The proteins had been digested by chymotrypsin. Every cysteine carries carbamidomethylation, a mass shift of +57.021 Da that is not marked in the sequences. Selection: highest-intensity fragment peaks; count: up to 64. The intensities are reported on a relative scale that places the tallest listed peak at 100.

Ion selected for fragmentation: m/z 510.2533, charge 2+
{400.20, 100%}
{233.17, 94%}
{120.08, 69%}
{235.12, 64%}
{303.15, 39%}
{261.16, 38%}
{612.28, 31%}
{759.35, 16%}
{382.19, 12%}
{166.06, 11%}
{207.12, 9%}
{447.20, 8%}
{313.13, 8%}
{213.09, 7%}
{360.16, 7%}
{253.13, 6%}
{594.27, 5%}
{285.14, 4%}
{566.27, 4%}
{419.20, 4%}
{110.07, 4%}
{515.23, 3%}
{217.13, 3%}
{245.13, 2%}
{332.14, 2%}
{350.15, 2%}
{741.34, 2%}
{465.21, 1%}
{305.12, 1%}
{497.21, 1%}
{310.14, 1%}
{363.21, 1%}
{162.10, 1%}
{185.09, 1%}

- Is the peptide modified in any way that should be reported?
  No reportable modification.

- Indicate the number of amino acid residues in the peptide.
  It has 8 residues.

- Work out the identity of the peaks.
  - 303.15: y2
- 400.20: y3
- 515.23: y4
- 612.28: y5
- 759.35: y6
- 261.16: b2
- 285.14: y2-H2O
- 382.19: y3-H2O
- 497.21: y4-H2O
- 594.27: y5-H2O
- 741.34: y6-H2O
- 233.17: a2
- 185.09: int. PD-CO
- 207.12: int. PH-CO
- 213.09: int. PD
- 217.13: int. FP-CO
- 235.12: int. PH
- 245.13: int. FP
- 310.14: int. PDP
- 350.15: int. DPH
- 360.16: int. FPD
- 447.20: int. PDPH
- 110.07: H immonium
- 120.08: F immonium

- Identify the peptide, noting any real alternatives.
  FLFPDPHF, 0.99

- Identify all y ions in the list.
  y2, y3, y4, y5 and y6.

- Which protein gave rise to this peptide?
  tRNA (guanine-N(7)-)-methyltransferase (metl-1, Q23126), residues 151 to 158.